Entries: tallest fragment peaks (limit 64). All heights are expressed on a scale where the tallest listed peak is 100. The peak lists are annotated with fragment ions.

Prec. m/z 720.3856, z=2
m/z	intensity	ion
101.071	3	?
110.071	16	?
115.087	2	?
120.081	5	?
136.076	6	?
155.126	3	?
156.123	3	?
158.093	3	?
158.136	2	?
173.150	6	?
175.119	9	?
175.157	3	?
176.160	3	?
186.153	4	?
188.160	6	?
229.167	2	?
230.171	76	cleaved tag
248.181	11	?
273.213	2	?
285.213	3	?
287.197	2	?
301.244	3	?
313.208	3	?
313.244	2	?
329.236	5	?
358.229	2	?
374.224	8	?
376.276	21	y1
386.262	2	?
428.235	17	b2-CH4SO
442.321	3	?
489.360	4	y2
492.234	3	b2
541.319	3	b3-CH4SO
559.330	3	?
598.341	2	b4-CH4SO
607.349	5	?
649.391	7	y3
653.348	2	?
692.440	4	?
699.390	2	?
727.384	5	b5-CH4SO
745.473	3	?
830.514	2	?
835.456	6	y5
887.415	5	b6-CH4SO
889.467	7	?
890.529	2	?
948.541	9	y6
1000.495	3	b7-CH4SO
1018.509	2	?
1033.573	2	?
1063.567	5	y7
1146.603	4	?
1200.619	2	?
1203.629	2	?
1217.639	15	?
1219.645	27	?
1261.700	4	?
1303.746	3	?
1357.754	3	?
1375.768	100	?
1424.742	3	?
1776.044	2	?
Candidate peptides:
* (+229.16)-M(+15.99)DLGEC(+57.02)LK(+229.16) (confidence 0.90)
Monoisotopic mass: 1438.7566 Da
Mass error: +0.1 ppm
Explained intensity: 34%
Cleavages seen: 6 of 7
Species: Homo sapiens
Order taken from the database: G4-E5

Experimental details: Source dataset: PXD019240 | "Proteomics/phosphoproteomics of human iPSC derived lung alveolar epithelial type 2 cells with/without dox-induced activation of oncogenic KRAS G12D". The biological source of the sample is Homo sapiens. Conditions of this sample: strain: iPSC line with NKX2-1 GFP and SFTPC tdTomato reporters; material: iPSC-derived alveolar epithelial type 2 cells; genotype: doxycycline-inducible KRAS G12D in AAVS1; extract: whole proteome; tmt mix: doxycycline vs vehicle. The digestion used trypsin. Instrument used: Q Exactive HF-X. Peaks come from MaxQuant's processed lists, in which most multiply charged fragments are given as 1+.